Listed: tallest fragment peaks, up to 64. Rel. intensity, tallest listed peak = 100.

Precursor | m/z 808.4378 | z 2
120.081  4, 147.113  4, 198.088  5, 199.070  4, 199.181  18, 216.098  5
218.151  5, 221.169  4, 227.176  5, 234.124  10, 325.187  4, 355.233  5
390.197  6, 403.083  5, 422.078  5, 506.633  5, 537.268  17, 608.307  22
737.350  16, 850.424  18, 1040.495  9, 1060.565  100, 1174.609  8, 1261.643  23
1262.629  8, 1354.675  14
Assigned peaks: y1 (147.11), y2 (218.15), y4 (390.20), y5 (537.27), y6 (608.31), y7 (737.35), y8 (850.42), y10 (1060.57), y11 (1174.61), y12 (1261.64), b2 (227.18), b3 (355.23), a2 (199.18), int(QS-H2O) (198.09), int(QS) (216.10), int(NPL) (325.19), F immonium (120.08)
Best hit: LLQSNPLLEAFGN(+0.98)AK, 0.98
Theoretical neutral mass: 1614.8617 Da
Intensity explained: 81%
Backbone bonds with an ion: 11 of 14
Protein match: Myosin-IB isoform X1 (LOC113492074, A0A7E5VA48)
Protein positions: 204-218
Observed mass: 1614.861 Da
Residues whose order the peaks leave open: P6-L7, G12-N13

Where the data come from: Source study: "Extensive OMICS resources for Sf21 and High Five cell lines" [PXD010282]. Species in the dataset: Spodoptera frugiperda and Trichoplusia ni. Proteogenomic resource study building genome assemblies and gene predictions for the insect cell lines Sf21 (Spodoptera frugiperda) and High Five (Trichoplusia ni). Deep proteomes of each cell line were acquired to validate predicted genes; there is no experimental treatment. Sample details: strain: High Five; material: cells; extract: tryptic peptides, high pH reversed-phase prefractionated; method: MaxQuant Andromeda peak list, HCD FTMS. Digestion enzyme: trypsin. The software merged each recognised isotope cluster into one peak at charge 1.